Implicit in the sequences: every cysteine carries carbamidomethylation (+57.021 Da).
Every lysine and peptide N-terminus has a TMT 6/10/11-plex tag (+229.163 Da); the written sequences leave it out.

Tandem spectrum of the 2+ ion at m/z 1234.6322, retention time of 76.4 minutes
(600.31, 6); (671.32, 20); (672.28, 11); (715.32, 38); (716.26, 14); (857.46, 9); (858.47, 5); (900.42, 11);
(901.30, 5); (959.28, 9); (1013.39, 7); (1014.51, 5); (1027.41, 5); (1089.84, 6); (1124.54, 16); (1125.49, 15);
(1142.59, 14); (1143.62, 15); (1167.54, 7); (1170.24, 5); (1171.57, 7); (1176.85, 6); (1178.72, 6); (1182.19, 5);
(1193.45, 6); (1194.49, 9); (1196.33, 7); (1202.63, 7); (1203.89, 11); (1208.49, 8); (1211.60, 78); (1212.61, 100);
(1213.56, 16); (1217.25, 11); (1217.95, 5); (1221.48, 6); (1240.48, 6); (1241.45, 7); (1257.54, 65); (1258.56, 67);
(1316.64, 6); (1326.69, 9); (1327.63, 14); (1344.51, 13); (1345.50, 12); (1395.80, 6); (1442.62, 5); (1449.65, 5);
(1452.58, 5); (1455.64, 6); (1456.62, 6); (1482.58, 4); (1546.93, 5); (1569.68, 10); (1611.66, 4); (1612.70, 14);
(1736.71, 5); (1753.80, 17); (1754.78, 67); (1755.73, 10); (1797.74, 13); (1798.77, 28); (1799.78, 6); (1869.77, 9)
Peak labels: y7 (671.32); y8 +W (857.46); y10 +GL (1027.41); y12 +SP (1211.60); y13 +D (1326.69); y14 +E (1455.64); y17 +GQL (1753.80); b3 +NQQ (600.31); b4 +D (715.32); b6 +GQ (900.42); b7 +L (1013.39); b8 +E (1142.59); b9 +D (1257.54); b10 +S (1344.51); b13 +PGL (1611.66); b14 +W (1797.74); y12-NH3 (1194.49); y17-NH3 (1736.71); b9-NH3 (1240.48); b10-NH3 (1327.63); a10 (1316.64); y11 or b8-H2O (1124.54); y7 13C (672.28); b4 13C (716.26); y8 13C (858.47); b6 13C (901.30); b7 13C (1014.51); b10 13C (1345.50); y14 13C (1456.62)
Best match: NQQDGQLEDSPGLWPGAGTIR (near certain)
Calculated monoisotopic mass: 2467.2295 Da; Protein: Mannose-1-phosphate guanylyltransferase regulatory subunit alpha (GMPPA, Q96IJ6); Organism: Homo sapiens; Stretches of unproven order: N1-Q3, G5-Q6, G12-L13, P15-R21

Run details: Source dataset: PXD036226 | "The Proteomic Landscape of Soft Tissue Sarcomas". The sample originates from Homo sapiens. Proteolytic enzyme: trypsin. Fragmentation by CID; spectra measured on Orbitrap Fusion Lumos. Expect fragment mass errors of up to 0.5 m/z.